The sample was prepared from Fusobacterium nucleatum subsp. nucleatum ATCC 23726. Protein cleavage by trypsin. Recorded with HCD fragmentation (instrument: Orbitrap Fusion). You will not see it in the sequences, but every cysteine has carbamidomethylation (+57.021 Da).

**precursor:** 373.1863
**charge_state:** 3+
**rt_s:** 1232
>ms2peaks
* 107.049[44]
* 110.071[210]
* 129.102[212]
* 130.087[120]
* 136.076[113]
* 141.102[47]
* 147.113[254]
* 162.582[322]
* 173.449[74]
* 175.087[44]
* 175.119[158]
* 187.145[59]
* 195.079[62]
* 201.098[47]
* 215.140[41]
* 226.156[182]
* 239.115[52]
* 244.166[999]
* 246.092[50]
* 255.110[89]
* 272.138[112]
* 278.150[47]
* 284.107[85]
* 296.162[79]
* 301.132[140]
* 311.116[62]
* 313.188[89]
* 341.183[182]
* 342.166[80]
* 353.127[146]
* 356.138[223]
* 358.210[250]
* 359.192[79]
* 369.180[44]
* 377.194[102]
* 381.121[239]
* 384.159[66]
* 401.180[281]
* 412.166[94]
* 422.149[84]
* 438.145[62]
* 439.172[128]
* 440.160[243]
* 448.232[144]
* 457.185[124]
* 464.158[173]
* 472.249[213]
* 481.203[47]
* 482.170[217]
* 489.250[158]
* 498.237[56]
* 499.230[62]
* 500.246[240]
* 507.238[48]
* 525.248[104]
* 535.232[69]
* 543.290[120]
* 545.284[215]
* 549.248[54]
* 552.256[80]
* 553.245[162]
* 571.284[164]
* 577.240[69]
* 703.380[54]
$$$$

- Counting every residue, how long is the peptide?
  It has 9 residues.

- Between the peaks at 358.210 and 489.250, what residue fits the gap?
  With a residue mass of 131.040, methionine (M) matches the gap of 131.040.

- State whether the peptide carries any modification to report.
  None to report.

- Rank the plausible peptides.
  {"NYHTLMNPK": "99%"}

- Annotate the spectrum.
  110.071 = imm. H | 129.102 = y1-H2O | 130.087 = y1-NH3 | 136.076 = imm. Y | 147.113 = y1 | 226.156 = y2-H2O | 244.166 = y2 | 341.183 = y3-NH3 | 358.210 = y3 | 489.250 = y4 | 703.380 = y6

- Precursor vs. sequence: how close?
  Expected m/z 373.1868; deviation -1.4 ppm.

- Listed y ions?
  y1, y2, y3, y4 and y6.

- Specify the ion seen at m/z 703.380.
  At m/z 703.380: y6, corresponding to the last 6 residues (TLMNPK), charge 1+.

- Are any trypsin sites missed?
  No missed sites.